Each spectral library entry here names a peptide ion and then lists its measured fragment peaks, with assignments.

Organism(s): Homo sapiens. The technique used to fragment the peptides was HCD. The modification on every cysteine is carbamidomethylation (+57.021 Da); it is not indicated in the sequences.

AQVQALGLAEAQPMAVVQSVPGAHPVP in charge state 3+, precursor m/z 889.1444
101.071 ... 126 <Q immonium>
110.072 ... 237 <H immonium>
116.071 ... 59 <y1>
120.081 ... 150
129.103 ... 259
136.076 ... 105
153.103 ... 98
183.077 ... 65 <b2-NH3>
183.149 ... 153
197.129 ... 168 <y2-H2O>
200.103 ... 477 <b2>
201.087 ... 160 <AE internal>
211.144 ... 155
226.119 ... 175 <QP internal>
228.133 ... 191 <QV internal>
229.100 ... 313 <PM internal>
297.155 ... 170 <AQP internal>
299.173 ... 211 <b3>
300.138 ... 462 <PMA internal>
312.192 ... 65 <y3>
313.188 ... 57 <QAL internal>
335.182 ... 205
340.187 ... 170
363.178 ... 388 <PGAH internal>
371.208 ... 140
399.205 ... 269 <PMAV internal>
426.195 ... 102
427.224 ... 117 <b4>
431.240 ... 63 <y4-H2O>
449.251 ... 62 <y4>
460.241 ... 60
468.243 ... 114
498.272 ... 242 <b5>
559.298 ... 337 <PGAHPV internal>
570.290 ... 58
576.269 ... 61
611.352 ... 244 <b6>
626.337 ... 143 <PMAVVQ internal>
668.367 ... 142 <b7>
674.363 ... 999 <y7>
745.401 ... 56
773.425 ... 136 <y8>
781.459 ... 202 <b8>
782.450 ... 99
848.935 ... 58
852.492 ... 142 <b9>
857.443 ... 116
860.469 ... 247 <y9>
919.488 ... 222
971.487 ... 179 <y10-NH3>
972.513 ... 185
981.535 ... 131 <b10>
982.523 ... 111
988.517 ... 175 <y10>
1052.561 ... 121 <b11>
1059.597 ... 128
1087.584 ... 270 <y11>
1180.637 ... 194 <b12>
1181.624 ... 129
1222.655 ... 133
1386.730 ... 63
1485.809 ... 64 <y15>
1486.791 ... 111
1597.868 ... 59
Confidence: high

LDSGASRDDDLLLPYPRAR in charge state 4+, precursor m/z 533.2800
136.076 ... 42 <Y immonium>
157.134 ... 36
175.119 ... 49 <y1>
183.113 ... 150
199.180 ... 23 <LL-CO internal>
201.123 ... 194 <a2>
227.175 ... 23 <LL internal>
229.118 ... 186 <b2>
233.129 ... 32 <PY-CO internal>
250.159 ... 23 <y4(2+)>
261.124 ... 15 <PY internal>
279.098 ... 27
371.704 ... 45 <y6-NH3(2+)>
380.217 ... 253 <y6(2+)>
436.759 ... 113 <y7(2+)>
445.203 ... 23
461.200 ... 16
482.284 ... 44 <y4-NH3>
493.302 ... 59 <y8(2+)>
499.310 ... 56 <y4>
546.255 ... 37
549.843 ... 211 <y9(2+)>
562.969 ... 66 <y14(3+)>
583.268 ... 15
586.650 ... 63 <y15(3+)>
603.325 ... 62
605.343 ... 21
605.656 ... 157 <y16(3+)>
607.356 ... 53 <y10(2+)>
628.663 ... 41
628.995 ... 52
634.667 ... 999 <y17(3+)>
645.345 ... 18 <y5-NH3>
661.338 ... 15
661.663 ... 17
662.375 ... 24 <y5>
664.869 ... 19 <y11(2+)>
665.374 ... 19 <y11(2+) iso1>
667.005 ... 196
673.009 ... 589 <y18(3+)>
689.282 ... 36
699.399 ... 17
717.295 ... 22
717.394 ... 26
722.384 ... 25 <y12(2+)>
742.400 ... 161 <y6-NH3>
759.426 ... 310 <y6>
786.291 ... 18
804.311 ... 138
835.442 ... 18 <y14-NH3(2+)>
855.489 ... 20 <y7-NH3>
872.514 ... 29 <y7>
901.320 ... 23
917.396 ... 87 <b9>
919.339 ... 78
921.397 ... 25
943.450 ... 17
1014.409 ... 21 <b10-H2O>
1030.481 ... 106
1032.425 ... 80 <b10>
1127.502 ... 16 <b11-H2O>
1143.567 ... 37
1145.512 ... 63 <b11>
1258.593 ... 23 <b12>
Confidence: high

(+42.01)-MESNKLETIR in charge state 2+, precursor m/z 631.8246
120.081 ... 58
129.103 ... 407
129.110 ... 37
136.076 ... 84
146.063 ... 536 <a1>
147.113 ... 58
149.020 ... 37
156.450 ... 43
173.129 ... 48
174.058 ... 690 <b1>
174.089 ... 49
175.119 ... 719 <y1>
193.256 ... 38
199.071 ... 73 <ES-H2O internal>
200.104 ... 62
201.124 ... 64
205.794 ... 40
210.249 ... 41
211.107 ... 59
217.082 ... 49 <ES internal>
222.317 ... 45
226.118 ... 214
243.144 ... 58 <NK internal>
255.019 ... 93
284.010 ... 114
288.203 ... 80 <y2>
303.101 ... 537 <b2>
313.024 ... 355
313.114 ... 67
313.149 ... 80
330.179 ... 60 <SNK internal>
372.119 ... 59 <b3-H2O>
389.250 ... 532 <y3>
390.133 ... 124 <b3>
418.677 ... 57
437.262 ... 231 <y7(2+)>
480.780 ... 790 <y8(2+)>
518.295 ... 999 <y4>
527.782 ... 142
536.293 ... 529 <y9-H2O(2+)>
545.298 ... 901 <y9(2+)>
614.308 ... 81
622.825 ... 522 <parent-H2O(2+)>
623.311 ... 732 <parent-NH3(2+)>
745.354 ... 127 <b6>
759.473 ... 696 <y6>
848.443 ... 93
873.519 ... 539 <y7>
875.416 ... 78
943.524 ... 273 <y8-NH3>
947.527 ... 101
960.549 ... 860 <y8>
987.500 ... 75
1071.577 ... 104 <y9-H2O>
1089.591 ... 640 <y9>
1134.589 ... 97
1168.701 ... 73
1216.753 ... 94
Confidence: high

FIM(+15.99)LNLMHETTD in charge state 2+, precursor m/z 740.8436
120.081 ... 602 <F immonium>
121.369 ... 37
131.211 ... 30
133.086 ... 88
139.117 ... 34
169.107 ... 33
200.119 ... 39
216.383 ... 43
231.488 ... 41
233.131 ... 58 <IM(+15.99)-CO internal>
233.165 ... 999 <a2>
235.093 ... 463 <y2>
239.093 ... 41
248.898 ... 42
261.129 ... 99 <IM(+15.99) internal>
261.160 ... 449 <b2>
267.109 ... 92 <HE internal>
273.203 ... 42
281.051 ... 254
299.062 ... 724
309.055 ... 50
341.020 ... 88
344.196 ... 49 <b3-CH4SO>
355.071 ... 84
359.029 ... 234
408.196 ... 499 <b3>
415.038 ... 59
429.087 ... 92
602.240 ... 301 <y5>
733.284 ... 85 <y6>
737.724 ... 59
846.375 ... 72 <y7>
952.948 ... 59
960.413 ... 100 <y8>
961.413 ... 178
1073.497 ... 203 <y9>
1156.524 ... 78
1220.530 ... 298 <y10>
1246.588 ... 103 <b10>
Confidence: high